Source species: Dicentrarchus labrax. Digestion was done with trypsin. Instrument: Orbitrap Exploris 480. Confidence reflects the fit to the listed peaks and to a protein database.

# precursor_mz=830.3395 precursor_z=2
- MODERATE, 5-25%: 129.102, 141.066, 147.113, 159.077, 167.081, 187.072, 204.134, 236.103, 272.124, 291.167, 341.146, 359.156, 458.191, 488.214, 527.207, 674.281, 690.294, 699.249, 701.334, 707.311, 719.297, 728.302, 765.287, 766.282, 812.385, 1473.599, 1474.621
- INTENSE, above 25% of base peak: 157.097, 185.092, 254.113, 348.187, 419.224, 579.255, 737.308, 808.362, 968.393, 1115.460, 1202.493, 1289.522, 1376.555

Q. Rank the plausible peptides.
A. ADPSSSFC[Carbamidomethyl]TQC[Carbamidomethyl]AGSGK
Confidence: secure

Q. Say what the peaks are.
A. y1-H2O+ 129.102, y1+ 147.113, PS-CO internal 157.097, a2+ 159.077, PS-H2O internal 167.081, PS internal 185.092, b2+ 187.072, y2+ 204.134, PSS-H2O internal 254.113, PSS internal 272.124, y3+ 291.167, y4+ 348.187, PSSS internal 359.156, y5+ 419.224, b5+ 458.191, b6-H2O+ 527.207, y6+ 579.255, b7-H2O+ 674.281, y7-NH3+ 690.294, y7+ 707.311, y14-H2O++ 728.302, y14++ 737.308, y8+ 808.362, y9+ 968.393, y10+ 1115.460, y11+ 1202.493, y12+ 1289.522, y13+ 1376.555, y14+ 1473.599

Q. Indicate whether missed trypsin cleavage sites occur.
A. None present.

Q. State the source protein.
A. Serotransferrin (A0A8C4EL87), residues 522 to 537; number of other genes with the same peptide: 6.

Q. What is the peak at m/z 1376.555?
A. m/z 1376.555: y13+, the last 13 residues (SSSFCTQCAGSGK), charge 1+.